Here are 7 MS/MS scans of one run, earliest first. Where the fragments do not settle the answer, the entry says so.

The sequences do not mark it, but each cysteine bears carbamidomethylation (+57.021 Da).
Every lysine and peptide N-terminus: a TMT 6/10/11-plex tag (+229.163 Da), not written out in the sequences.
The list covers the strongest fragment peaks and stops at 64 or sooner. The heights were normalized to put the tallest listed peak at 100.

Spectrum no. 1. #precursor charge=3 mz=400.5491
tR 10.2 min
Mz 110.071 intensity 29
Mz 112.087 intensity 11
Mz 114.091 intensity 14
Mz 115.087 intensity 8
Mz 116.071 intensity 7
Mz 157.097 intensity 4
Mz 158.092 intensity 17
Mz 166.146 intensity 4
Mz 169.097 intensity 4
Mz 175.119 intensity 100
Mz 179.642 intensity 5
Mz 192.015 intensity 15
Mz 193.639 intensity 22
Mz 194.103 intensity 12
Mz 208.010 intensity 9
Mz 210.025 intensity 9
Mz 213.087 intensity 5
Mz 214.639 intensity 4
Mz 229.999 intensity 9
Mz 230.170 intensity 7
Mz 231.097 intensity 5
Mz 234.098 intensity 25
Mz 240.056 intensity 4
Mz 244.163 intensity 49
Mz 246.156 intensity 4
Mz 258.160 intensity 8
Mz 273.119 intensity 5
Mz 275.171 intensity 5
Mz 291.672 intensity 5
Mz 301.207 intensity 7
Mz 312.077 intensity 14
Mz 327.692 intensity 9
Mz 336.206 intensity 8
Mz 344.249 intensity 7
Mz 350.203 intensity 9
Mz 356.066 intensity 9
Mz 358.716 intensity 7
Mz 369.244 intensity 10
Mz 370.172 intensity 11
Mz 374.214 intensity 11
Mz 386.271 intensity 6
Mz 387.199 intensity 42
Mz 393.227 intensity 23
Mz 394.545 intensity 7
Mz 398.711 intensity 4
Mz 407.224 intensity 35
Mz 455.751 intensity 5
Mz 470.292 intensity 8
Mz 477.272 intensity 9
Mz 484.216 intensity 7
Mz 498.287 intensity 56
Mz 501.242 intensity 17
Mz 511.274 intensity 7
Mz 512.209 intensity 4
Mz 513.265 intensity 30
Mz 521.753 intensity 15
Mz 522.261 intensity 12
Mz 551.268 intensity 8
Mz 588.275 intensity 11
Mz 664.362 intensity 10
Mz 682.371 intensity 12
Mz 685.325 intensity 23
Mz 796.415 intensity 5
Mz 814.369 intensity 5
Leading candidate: IVCPNPDR
Estimated confidence: less likely
Not ruled out: LSHDNTGAR (less likely)
Labelled peaks for the leading candidate:
175.119 → y1
387.199 → y3
194.103 → y3 2+
501.242 → y4
158.092 → y1-NH3
273.119 → y2-NH3
370.172 → y3-NH3
484.216 → y4-NH3
796.415 → b5-NH3
394.545 → prec-H2O 3+
112.087 → immonium R-NH3
230.170 → intact tag

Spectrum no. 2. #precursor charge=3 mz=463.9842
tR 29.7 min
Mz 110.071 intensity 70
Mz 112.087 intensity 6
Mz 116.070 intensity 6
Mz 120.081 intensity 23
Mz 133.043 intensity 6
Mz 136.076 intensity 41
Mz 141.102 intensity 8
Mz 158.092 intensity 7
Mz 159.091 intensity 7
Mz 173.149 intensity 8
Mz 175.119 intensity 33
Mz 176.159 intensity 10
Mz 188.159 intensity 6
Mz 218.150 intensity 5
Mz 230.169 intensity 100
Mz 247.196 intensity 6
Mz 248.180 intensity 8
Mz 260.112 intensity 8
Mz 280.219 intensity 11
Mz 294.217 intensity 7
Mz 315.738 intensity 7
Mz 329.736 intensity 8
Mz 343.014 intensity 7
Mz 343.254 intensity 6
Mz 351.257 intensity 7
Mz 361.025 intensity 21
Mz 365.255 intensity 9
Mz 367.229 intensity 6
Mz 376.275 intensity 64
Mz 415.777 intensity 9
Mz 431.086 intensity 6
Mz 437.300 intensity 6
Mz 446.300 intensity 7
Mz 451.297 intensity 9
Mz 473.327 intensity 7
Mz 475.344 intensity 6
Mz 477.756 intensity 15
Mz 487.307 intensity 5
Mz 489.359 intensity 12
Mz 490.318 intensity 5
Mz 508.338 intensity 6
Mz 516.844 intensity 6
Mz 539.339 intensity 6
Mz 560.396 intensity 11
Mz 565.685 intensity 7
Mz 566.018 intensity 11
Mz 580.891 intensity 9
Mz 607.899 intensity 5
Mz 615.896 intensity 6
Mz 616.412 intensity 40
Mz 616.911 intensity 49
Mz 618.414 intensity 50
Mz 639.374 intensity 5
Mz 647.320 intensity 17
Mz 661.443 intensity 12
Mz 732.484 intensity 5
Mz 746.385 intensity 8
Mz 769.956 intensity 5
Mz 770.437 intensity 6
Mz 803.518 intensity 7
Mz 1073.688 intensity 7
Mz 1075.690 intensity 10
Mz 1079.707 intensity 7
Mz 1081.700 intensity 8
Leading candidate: KAATALK
Estimated confidence: almost certain
Not ruled out: none in contention
Modifications: only the fixed ones
Explained intensity: 28%
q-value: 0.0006
From protein: Protein disulfide-isomerase A6 (Pdia6, Q922R8)
Labelled peaks:
376.275 → y1
489.359 → y2
560.396 → y3
661.443 → y4
732.484 → y5
803.518 → y6
294.217 → b1 2+
329.736 → b2 2+
365.255 → b3 2+
415.777 → b4 2+
451.297 → b5 2+
230.169 → intact tag

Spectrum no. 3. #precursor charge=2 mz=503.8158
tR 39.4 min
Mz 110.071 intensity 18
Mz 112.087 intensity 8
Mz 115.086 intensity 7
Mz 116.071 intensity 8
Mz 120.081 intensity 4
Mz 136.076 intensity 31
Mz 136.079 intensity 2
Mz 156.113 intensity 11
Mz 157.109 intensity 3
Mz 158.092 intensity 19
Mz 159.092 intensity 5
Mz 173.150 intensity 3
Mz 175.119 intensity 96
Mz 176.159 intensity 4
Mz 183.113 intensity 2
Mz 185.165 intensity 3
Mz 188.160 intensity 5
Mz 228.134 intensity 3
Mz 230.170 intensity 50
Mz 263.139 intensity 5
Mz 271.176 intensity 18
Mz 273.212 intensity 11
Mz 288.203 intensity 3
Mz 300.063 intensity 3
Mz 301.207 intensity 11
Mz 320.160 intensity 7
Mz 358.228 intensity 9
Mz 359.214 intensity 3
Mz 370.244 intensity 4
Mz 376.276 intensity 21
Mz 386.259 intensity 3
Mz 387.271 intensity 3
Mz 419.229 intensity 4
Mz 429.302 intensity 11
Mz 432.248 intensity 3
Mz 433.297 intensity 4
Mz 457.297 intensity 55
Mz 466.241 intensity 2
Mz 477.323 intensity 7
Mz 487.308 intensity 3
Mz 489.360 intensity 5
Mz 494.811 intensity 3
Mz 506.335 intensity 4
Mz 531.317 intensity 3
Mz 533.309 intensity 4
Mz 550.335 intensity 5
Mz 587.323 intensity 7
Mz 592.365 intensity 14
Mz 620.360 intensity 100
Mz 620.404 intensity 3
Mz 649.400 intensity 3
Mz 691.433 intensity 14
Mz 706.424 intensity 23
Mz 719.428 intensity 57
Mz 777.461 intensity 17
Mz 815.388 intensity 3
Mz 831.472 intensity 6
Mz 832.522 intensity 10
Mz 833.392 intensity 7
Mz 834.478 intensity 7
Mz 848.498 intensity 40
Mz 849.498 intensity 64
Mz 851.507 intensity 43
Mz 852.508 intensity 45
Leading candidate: AGVYVLR
Estimated confidence: almost certain
Not ruled out: none in contention
Modifications: only the fixed ones
Explained intensity: 59%
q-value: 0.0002
Labelled peaks:
175.119 → y1
288.203 → y2
387.271 → y3
550.335 → y4
649.400 → y5
706.424 → y6
301.207 → b1
358.228 → b2
457.297 → b3
620.360 → b4
719.428 → b5
157.109 → y1-H2O
158.092 → y1-NH3
271.176 → y2-NH3
370.244 → y3-NH3
533.309 → y4-NH3
273.212 → a1
429.302 → a3
592.365 → a4
691.433 → a5
494.811 → prec-H2O 2+
263.139 → int(VY)
320.160 → int(GVY)
419.229 → int(GVYV)
112.087 → immonium R-NH3
136.076 → immonium Y
230.170 → intact tag

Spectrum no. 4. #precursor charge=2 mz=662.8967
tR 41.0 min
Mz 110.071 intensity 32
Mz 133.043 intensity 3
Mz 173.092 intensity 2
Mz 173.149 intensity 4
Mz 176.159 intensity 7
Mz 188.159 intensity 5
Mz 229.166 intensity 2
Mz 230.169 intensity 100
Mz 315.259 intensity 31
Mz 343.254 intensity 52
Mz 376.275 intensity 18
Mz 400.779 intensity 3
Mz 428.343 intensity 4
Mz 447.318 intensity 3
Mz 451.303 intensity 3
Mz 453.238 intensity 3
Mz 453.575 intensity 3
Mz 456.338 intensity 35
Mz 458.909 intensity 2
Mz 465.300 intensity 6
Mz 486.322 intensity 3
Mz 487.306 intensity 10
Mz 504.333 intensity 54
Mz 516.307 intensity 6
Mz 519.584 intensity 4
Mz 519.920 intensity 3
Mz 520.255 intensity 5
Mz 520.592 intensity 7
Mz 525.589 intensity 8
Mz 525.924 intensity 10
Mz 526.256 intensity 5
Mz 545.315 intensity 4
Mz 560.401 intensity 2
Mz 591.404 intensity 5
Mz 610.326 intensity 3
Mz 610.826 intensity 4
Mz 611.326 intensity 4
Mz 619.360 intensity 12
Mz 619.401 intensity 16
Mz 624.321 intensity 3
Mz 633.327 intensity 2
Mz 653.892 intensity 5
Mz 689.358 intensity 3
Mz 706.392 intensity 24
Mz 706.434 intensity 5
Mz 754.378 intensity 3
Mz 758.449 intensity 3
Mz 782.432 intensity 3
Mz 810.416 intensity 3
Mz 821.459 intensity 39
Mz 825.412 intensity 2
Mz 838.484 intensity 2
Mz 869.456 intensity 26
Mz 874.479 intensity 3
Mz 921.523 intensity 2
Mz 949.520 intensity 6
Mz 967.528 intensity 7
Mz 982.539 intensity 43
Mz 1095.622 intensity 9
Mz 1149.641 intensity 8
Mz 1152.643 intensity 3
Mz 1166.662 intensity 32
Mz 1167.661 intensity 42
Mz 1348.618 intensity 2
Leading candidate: ILYSDQK
Estimated confidence: almost certain
Not ruled out: none in contention
Modifications: only the fixed ones
Explained intensity: 64%
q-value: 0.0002
Labelled peaks:
376.275 → y1
504.333 → y2
619.360 → y3
706.392 → y4
869.456 → y5
982.539 → y6
343.254 → b1
456.338 → b2
619.401 → b3
706.434 → b4
821.459 → b5
949.520 → b6
486.322 → y2-H2O
487.306 → y2-NH3
315.259 → a1
428.343 → a2
591.404 → a3
921.523 → a6
653.892 → prec-H2O 2+
230.169 → intact tag

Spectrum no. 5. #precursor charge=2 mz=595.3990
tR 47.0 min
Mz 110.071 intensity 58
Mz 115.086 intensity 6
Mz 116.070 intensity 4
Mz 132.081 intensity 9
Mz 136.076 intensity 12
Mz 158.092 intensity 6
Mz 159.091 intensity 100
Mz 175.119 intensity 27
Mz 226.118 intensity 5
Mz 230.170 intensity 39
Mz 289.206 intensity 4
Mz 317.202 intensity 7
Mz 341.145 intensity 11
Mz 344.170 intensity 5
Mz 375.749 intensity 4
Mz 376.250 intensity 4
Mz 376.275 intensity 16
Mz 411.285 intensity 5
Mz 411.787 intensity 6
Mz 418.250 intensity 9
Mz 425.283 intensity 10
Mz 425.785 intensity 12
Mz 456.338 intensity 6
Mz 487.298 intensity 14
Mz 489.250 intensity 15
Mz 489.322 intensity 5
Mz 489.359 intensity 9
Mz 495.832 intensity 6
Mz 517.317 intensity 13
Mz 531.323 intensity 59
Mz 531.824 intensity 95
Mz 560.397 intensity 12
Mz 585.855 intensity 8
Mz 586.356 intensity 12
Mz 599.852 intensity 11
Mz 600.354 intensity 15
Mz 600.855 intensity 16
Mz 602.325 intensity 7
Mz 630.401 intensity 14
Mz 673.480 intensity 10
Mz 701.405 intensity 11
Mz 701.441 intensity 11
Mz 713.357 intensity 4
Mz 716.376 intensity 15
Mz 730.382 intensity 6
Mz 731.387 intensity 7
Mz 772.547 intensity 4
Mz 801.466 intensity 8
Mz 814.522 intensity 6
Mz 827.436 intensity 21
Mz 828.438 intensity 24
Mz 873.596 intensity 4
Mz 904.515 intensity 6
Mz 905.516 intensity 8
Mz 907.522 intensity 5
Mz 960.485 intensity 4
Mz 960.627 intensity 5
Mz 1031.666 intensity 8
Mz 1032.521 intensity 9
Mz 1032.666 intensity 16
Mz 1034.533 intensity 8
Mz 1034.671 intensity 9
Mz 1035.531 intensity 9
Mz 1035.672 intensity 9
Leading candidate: STVLALK
Estimated confidence: highly likely
Not ruled out: none in contention
Modifications: only the fixed ones
Explained intensity: 18%
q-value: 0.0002
Labelled peaks:
376.275 → y1
489.359 → y2
560.397 → y3
673.480 → y4
772.547 → y5
873.596 → y6
317.202 → b1
418.250 → b2
517.317 → b3
630.401 → b4
701.441 → b5
814.522 → b6
289.206 → a1
489.322 → a3
230.170 → intact tag
Likely interfering peptide: YKVPDHWYPQDLQAR, charge 4, m/z 594.32; its peaks: y1 175.119, y4 487.298, y5 602.325, y6 730.382, y7 827.436

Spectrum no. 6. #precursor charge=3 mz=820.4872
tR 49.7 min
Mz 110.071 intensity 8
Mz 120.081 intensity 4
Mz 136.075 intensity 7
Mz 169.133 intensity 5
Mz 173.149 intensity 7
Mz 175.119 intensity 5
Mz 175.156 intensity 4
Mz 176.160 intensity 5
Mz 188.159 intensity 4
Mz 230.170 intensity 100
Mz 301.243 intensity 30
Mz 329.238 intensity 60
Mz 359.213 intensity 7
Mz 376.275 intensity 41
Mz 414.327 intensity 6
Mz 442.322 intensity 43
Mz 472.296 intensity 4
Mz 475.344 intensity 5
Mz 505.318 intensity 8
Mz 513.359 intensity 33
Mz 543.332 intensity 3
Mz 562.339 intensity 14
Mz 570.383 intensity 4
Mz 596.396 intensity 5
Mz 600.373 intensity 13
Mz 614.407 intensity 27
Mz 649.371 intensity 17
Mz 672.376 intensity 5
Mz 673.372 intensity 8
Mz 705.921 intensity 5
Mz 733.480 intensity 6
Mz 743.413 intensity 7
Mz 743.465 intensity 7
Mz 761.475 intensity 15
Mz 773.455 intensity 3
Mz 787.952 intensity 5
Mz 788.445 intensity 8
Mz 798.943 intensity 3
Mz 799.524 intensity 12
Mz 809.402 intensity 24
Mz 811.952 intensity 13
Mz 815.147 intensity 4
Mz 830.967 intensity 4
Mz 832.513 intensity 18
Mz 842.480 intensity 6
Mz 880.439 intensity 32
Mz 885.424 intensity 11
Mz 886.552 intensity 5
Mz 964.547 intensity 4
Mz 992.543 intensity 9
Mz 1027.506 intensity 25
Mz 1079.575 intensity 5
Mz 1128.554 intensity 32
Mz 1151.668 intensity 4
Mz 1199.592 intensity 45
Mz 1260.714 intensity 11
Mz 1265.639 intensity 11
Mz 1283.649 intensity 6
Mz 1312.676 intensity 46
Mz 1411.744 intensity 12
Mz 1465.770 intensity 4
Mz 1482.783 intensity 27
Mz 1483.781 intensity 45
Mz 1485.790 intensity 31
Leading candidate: ELAEAVKPNYSPNIVK
Estimated confidence: highly likely
Not ruled out: none in contention
Modifications: only the fixed ones
Explained intensity: 24%
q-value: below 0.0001
From protein: Beta-ureidopropionase (Upb1, Q8VC97)
Labelled peaks:
376.275 → y1
475.344 → y2
799.524 → y5
886.552 → y6
1260.714 → y9
359.213 → b1
472.296 → b2
543.332 → b3
672.376 → b4
743.413 → b5
842.480 → b6
600.373 → b7 2+
705.921 → b9 2+
830.967 → b11 2+
136.075 → immonium Y
230.170 → intact tag
Likely interfering peptide: VIATFACSGEK, charge 2, m/z 820.96; its peaks: b2 442.322, y2 505.318, b3 513.359, y3 562.339, b4 614.407, y4 649.371, b5 761.475, y5 809.402, b6 832.513, y6 880.439, b7 992.543, y7 1027.506, b8 1079.575, y8 1128.554, y9 1199.592, b10 1265.639, y10 1312.676

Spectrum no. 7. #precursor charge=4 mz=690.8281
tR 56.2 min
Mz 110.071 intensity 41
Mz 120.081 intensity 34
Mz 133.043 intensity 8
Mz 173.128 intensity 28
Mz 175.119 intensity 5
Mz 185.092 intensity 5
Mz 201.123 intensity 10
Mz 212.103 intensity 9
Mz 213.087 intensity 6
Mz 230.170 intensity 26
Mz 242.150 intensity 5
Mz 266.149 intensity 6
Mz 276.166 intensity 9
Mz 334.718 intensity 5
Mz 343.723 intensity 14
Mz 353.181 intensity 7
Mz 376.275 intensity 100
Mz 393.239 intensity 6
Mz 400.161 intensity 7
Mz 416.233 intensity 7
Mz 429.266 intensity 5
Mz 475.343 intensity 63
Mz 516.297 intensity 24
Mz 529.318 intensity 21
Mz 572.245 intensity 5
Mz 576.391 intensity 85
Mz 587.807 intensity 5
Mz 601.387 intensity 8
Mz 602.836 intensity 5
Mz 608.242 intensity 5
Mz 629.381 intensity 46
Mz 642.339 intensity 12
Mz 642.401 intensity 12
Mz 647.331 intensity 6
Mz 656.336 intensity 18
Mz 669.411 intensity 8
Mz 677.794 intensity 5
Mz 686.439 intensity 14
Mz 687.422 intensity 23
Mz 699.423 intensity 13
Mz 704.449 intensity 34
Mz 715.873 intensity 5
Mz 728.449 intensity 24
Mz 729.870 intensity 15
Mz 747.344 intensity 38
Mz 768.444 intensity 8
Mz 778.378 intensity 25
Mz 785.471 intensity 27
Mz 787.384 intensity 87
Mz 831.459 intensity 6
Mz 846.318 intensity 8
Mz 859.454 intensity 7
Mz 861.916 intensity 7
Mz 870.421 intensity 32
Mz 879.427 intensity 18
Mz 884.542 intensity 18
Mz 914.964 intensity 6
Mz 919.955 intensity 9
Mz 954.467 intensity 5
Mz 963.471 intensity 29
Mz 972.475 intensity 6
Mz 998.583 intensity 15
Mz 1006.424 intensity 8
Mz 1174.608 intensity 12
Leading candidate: GELLGCFGLTEPNHGSDPGGMETR
Estimated confidence: highly likely
Not ruled out: none in contention
Modifications: only the fixed ones
Explained intensity: 21%
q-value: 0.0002
From protein: Glutaryl-CoA dehydrogenase, mitochondrial (Gcdh, Q60759)
Labelled peaks:
175.119 → y1
276.166 → y2
747.344 → y7
1006.424 → y10
572.245 → y11 2+
677.794 → y13 2+
416.233 → b2
529.318 → b3
642.401 → b4
699.423 → b5
859.454 → b6
831.459 → a6
110.071 → immonium H
120.081 → immonium F
133.043 → immonium C(cam)
230.170 → intact tag

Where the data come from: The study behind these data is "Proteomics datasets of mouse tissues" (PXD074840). This one is from Mus musculus. Experimental condition: strain: C57BL/6N; sex: male and female mixed in TMT set. Proteolysis: trypsin. Acquisition: HCD on Orbitrap Exploris 240.